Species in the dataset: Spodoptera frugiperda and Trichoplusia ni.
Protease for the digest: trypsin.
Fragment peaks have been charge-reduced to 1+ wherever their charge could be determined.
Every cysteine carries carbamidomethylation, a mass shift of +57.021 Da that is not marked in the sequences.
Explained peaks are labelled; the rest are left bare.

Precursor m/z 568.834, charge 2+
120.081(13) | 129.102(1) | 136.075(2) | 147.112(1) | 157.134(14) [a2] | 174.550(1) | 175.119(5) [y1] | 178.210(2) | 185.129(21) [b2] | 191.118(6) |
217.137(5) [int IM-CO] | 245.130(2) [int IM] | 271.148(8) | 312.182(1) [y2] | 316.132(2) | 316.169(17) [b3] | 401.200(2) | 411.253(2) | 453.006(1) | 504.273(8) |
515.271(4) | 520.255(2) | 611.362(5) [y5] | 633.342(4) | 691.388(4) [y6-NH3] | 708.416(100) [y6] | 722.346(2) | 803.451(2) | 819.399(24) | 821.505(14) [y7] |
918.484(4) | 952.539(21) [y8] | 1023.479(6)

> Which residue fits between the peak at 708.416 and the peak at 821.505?
gap=113.089; residue=leucine or isoleucine (L/I); residue mass=113.084

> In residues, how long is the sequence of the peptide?
The peptide has 10 residues.

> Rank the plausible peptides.
AIMLPSIVHR (confidence 99%)